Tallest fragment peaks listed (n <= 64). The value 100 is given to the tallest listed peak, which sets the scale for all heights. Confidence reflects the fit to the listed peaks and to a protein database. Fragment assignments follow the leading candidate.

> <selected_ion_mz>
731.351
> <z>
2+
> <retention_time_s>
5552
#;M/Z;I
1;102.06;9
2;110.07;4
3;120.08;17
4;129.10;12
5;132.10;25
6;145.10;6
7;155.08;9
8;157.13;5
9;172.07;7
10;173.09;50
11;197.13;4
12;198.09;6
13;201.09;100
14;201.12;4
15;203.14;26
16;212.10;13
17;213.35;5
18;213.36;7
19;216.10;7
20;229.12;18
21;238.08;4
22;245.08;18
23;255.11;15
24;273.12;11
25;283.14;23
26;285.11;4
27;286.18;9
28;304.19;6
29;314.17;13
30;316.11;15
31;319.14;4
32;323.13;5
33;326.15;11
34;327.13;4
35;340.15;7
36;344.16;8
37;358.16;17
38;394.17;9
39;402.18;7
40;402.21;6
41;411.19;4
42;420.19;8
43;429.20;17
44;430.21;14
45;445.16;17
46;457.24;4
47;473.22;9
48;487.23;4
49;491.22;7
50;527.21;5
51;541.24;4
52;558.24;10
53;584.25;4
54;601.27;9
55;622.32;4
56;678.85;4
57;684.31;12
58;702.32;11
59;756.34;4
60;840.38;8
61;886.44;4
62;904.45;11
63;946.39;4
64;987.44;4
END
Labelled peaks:
102.06,E immonium
120.08,F immonium
132.10,y1
172.07,internal GN
173.09,a2
198.09,internal NT-H2O
201.09,b2
201.12,internal ID-CO
203.14,y2
212.10,internal PN
216.10,internal NT
229.12,internal ID
245.08,internal DE
255.11,internal GNT-H2O
273.12,internal GNT
283.14,internal PNA
286.18,a3
304.19,y3
314.17,b3
319.14,internal FGN
340.15,internal EID-H2O
344.16,internal GNTA
358.16,internal EID
411.19,b4-H2O
420.19,internal FGNT
429.20,b4
430.21,internal PNAF
457.24,y5-H2O
487.23,internal PNAFG
558.24,b5
601.27,internal PNAFGN
622.32,y6
840.38,b8
886.44,y9-H2O
904.45,y9
987.44,b9
Rank 1: AEIDEPNAFGNTAL (secure)
PTMs: none
Molecular formula: C63H96N16O24
Share of listed intensity explained: 72%
Cleavages seen: 9 of 13
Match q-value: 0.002
Order not fixed by the main ion series: A1-E2, P6-A8, G10-N11

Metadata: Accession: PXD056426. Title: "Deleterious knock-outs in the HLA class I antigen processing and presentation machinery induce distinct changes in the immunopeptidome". The biological source of the sample is Homo sapiens. The study examines how knocking out single genes of the HLA class I antigen processing and presentation machinery (B2M, TAP1, TAP2, TAPBP, IRF2, PDIA3, ERAP1, GANAB, SPPL3, CANX, CALR) in isogenic HAP1 cells changes the presented immunopeptidome compared with wild type cells. Three biological replicates per clone were immunoprecipitated for HLA-I peptides and measured by DDA and DIA, alongside shotgun proteomics. Sample conditions: strain: HAP1; material: cultured cells; extract: HLA class I immunopeptides (W6/32 immunoprecipitation). Protease: none. Note that the data were acquired on Q Exactive HF with HCD fragmentation.